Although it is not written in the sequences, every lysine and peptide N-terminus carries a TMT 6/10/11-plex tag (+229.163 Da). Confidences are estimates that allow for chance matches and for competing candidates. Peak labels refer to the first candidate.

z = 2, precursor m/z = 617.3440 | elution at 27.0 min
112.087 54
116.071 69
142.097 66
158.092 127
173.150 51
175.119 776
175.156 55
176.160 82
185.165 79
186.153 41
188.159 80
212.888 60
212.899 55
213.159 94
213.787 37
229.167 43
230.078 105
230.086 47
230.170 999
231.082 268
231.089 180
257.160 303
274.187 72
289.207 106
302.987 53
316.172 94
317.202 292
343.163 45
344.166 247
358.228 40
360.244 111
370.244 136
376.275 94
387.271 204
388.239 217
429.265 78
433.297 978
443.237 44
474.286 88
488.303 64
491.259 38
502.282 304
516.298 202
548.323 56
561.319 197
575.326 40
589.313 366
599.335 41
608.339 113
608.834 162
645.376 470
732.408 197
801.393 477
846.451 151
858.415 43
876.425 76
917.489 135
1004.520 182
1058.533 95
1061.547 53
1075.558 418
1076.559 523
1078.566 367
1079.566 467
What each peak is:
y_1 376.275
y_2 433.297
y_3 548.323
y_4 645.376
y_5 732.408
y_6 846.451
y_7 917.489
b_1 317.202
b_2 388.239
b_3 502.282
b_4 589.313
b_6 801.393
b_7 858.415
a_1 289.207
a_2 360.244
a_3 474.286
a_4 561.319
precursor-H2O^2+ 608.339
precursor-NH3^2+ 608.834
tag ion 230.170
Peptide call: SANSPDGK
Reliability: confident
PTMs: only the fixed ones; Theoretical neutral mass: 1232.6767 Da; Explained intensity: 47%; Cleavages seen: 7 of 7; Protein's organism: Equus caballus; Neutral mass: 1232.673 Da

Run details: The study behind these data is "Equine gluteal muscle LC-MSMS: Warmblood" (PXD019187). The material is from Equus caballus. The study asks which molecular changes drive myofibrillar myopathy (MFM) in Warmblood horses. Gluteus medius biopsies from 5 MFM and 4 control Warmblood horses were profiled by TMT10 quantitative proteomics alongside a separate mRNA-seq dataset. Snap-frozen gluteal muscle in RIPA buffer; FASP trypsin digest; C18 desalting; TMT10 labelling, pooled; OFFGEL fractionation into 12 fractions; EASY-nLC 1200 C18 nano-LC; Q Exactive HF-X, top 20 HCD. Sample details: strain: Warmblood; material: gluteus medius muscle; mixed groups: myofibrillar myopathy and control horses in one TMT10 set; extract: RIPA buffer protein extract, tryptic peptides. The digesting enzyme was trypsin.